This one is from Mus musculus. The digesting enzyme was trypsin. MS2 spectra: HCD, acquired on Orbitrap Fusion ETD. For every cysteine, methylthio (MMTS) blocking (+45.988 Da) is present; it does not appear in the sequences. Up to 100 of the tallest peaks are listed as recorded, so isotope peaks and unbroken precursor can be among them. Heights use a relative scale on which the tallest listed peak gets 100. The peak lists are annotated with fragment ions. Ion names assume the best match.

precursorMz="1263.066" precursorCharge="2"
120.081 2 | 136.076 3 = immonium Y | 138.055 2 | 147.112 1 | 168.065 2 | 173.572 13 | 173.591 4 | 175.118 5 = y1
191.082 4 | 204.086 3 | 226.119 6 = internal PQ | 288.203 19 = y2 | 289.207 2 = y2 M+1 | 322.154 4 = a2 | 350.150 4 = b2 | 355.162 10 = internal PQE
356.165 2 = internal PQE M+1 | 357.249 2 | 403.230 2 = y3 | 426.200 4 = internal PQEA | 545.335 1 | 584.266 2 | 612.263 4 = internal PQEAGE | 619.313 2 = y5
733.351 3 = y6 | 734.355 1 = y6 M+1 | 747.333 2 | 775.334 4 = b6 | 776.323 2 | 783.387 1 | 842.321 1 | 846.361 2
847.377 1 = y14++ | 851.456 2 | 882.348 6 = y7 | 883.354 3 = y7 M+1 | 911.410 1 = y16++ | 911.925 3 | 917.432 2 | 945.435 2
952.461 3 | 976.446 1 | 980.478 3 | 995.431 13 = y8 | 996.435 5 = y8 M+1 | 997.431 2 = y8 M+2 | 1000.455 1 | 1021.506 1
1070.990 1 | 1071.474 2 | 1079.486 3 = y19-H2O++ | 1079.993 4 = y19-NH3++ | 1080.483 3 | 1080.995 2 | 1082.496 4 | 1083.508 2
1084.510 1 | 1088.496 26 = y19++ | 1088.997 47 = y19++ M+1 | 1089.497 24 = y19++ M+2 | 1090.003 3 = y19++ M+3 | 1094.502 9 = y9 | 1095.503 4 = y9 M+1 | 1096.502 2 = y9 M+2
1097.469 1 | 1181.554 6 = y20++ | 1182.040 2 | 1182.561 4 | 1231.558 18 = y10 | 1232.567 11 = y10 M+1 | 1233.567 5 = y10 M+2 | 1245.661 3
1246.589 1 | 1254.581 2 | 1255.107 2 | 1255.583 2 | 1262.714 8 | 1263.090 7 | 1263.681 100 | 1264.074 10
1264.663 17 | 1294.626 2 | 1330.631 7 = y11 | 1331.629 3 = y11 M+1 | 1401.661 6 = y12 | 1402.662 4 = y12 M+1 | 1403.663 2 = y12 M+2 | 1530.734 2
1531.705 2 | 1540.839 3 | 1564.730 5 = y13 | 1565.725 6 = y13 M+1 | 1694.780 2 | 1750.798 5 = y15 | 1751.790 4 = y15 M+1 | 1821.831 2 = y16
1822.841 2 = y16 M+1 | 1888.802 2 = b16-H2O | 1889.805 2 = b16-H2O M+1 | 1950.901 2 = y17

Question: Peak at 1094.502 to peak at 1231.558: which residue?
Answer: That is a gap of 137.056, so it matches histidine (H) (residue mass 137.059).

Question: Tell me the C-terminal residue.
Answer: Arginine, i.e. R.

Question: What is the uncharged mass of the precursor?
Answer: Take the m/z, subtract 1.00728, multiply what remains by 2, and you get 2524.117 Da.

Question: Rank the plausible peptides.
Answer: YWPQEAGEYAVHVLCNSEDIR
Match confidence: 0.99

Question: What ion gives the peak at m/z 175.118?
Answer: You are looking at y1 at m/z 175.118, which corresponds to the last residue (R), charge 1+.

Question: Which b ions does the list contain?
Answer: b2 and b6.

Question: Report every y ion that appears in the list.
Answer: y1, y2, y3, y5, y6, y7, y8, y9, y10, y11, y12, y13, y14, y15, y16, y17, y19 and y20.